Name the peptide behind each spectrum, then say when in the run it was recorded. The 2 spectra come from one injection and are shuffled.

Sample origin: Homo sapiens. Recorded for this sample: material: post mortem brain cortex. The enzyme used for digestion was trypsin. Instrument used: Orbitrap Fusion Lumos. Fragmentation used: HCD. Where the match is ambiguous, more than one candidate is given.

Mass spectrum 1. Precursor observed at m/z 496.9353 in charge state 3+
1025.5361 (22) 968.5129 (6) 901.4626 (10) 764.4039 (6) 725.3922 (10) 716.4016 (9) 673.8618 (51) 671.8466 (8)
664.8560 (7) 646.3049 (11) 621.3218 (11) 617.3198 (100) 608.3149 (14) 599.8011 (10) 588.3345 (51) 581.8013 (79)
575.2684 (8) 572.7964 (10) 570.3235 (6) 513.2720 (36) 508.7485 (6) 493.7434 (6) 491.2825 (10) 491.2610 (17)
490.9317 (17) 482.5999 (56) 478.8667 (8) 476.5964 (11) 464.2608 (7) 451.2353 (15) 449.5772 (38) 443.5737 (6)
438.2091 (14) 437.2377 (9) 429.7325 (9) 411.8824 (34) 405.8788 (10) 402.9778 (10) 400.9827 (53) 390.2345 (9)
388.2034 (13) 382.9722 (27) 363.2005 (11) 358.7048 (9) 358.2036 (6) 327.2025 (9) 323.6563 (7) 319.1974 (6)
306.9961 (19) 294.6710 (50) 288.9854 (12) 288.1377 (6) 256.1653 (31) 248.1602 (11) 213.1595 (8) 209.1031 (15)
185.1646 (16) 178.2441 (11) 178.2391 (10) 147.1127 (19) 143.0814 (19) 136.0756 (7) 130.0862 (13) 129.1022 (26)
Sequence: [Carbamyl]-VIAHGKDHPTAATK (prob. 85%)
Marked peaks: 147.11 is y1, 248.16 is y2, 319.20 is y3, 390.23 is y4, 491.28 is y5, 588.33 is y6, 294.67 is y6^2, 725.39 is y7, 363.20 is y7^2, 968.51 is y9, 1025.54 is y10, 513.27 is y10^2, 581.80 is y11^2, 388.20 is y11^3, 617.32 is y12^2, 411.88 is y12^3, 673.86 is y13^2, 449.58 is y13^3, 143.08 is b1, 256.17 is b2, 327.20 is b3, 464.26 is b4, 764.40 is b7, 901.46 is b8, 451.24 is b8^2, 621.32 is b12^2, 671.85 is b13^2, 129.10 is y1-H2O, 130.09 is y1-NH3, 570.32 is y6-H2O, 572.80 is y11-H2O^2, 608.31 is y12-H2O^2, 664.86 is y13-H2O^2, 490.93 is prec-H2O^3, 491.26 is prec-NH3^3, 209.10 is int. AH, 438.21 is int. HGKD
Elution time: 16.1 minutes

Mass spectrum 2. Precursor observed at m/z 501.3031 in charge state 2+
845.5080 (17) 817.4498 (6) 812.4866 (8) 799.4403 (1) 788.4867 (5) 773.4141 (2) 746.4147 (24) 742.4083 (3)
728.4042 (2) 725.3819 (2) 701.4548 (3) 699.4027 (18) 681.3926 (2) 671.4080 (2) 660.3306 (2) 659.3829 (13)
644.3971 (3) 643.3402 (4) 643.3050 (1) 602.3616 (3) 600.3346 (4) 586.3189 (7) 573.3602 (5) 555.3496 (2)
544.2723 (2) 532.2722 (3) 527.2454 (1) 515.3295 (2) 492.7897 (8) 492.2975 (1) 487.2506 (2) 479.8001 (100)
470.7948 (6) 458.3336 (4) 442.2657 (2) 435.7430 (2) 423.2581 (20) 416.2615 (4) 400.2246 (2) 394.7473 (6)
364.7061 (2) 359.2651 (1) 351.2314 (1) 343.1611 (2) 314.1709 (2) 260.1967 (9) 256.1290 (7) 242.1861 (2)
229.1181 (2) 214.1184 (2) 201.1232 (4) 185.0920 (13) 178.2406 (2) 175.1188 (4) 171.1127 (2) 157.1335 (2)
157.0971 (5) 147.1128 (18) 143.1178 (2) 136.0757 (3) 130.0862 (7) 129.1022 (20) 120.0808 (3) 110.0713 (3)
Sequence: [Carbamyl]-LGSKDVVIK (prob. 85%)
Marked peaks: 147.11 is y1, 260.20 is y2, 359.27 is y3, 458.33 is y4, 573.36 is y5, 701.45 is y6, 351.23 is y6^2, 788.49 is y7, 394.75 is y7^2, 845.51 is y8, 423.26 is y8^2, 157.10 is b1, 214.12 is b2, 544.27 is b5, 643.34 is b6, 742.41 is b7, 130.09 is y1-NH3, 242.19 is y2-H2O, 555.35 is y5-H2O, 527.25 is b5-NH3, 725.38 is b7-NH3, 129.10 is a1, 492.30 is prec-H2O^2, 492.79 is prec-NH3^2, 314.17 is int. DVV, 442.27 is int. KDVV
Elution time: 27.5 minutes